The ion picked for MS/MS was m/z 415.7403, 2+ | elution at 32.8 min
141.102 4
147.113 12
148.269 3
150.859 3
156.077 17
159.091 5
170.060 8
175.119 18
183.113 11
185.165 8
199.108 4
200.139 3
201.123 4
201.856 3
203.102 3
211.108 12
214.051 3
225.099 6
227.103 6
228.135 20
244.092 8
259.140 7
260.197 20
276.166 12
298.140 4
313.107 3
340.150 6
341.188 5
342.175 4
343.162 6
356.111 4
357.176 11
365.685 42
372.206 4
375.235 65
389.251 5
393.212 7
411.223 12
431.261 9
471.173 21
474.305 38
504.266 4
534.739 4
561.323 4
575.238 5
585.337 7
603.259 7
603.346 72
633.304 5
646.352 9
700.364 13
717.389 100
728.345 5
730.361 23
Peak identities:
| m/z | ion |
|---|---|
| 175.119 | y1 |
| 276.166 | y2 |
| 375.235 | y3 |
| 474.305 | y4 |
| 603.346 | y5 |
| 717.389 | y6 |
| 228.135 | b2 |
| 357.176 | b3 |
| 259.140 | y2-NH3 |
| 585.337 | y5-H2O |
| 700.364 | y6-NH3 |
| 211.108 | b2-NH3 |
| 340.150 | b3-NH3 |
| 200.139 | a2 |
| 183.113 | internal VT-H2O |
| 201.123 | internal VT |
| 244.092 | internal NE |
| 343.162 | internal NEV |
Top candidate: INEVVTR
Match probability: 99%
Modified residues: none | Error: +0.3 ppm | Intensity explained: 59% | Residues whose order the peaks leave open: none

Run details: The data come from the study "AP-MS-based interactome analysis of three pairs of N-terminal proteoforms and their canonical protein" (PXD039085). Derived from Homo sapiens. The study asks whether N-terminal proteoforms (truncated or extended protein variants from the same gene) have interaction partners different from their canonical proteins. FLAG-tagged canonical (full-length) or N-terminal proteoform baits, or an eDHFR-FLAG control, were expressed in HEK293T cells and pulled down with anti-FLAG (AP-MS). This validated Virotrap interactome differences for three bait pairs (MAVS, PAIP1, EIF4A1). The enzyme used for digestion was trypsin. Fragmentation by HCD; spectra measured on Q Exactive HF.